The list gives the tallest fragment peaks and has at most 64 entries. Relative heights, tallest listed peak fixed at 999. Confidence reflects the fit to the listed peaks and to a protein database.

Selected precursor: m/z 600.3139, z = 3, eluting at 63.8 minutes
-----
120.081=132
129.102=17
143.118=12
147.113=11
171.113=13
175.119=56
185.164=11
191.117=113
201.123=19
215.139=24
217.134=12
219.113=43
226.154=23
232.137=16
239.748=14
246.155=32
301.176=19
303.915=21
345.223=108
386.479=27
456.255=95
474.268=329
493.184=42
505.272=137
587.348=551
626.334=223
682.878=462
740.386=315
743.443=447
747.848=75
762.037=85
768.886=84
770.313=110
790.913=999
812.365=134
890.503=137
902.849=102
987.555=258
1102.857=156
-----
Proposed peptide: AFTDLLEPFGVLEVAR + a sodium ion in place of a proton (+21.982 Da) (site open) (prob. 90%)
From protein: Acetolactate synthase small subunit (A6XGU4)
Location: 117-132
Explained peaks:
mz,ion
790.913,y(14)++
587.348,y(5)
682.878,y(12)++
743.443,y(7)
474.268,y(4)
740.386,y(13)++
987.555,y(9)
626.334,y(11)++
890.503,y(8)
812.365,b(7)
120.081,imm. F
191.117,a(2)
345.223,y(3)
456.255,y(4)-H2O
175.119,y(1)
219.113,b(2)
246.155,y(2)
171.113,internal VA
143.118,internal VA-CO

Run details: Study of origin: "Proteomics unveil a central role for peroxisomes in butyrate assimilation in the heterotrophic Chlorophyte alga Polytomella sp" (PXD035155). Source organism: Polytomella sp. SAG 198.80. Enzyme used for proteolysis: trypsin. MS/MS acquired on Q Exactive HF.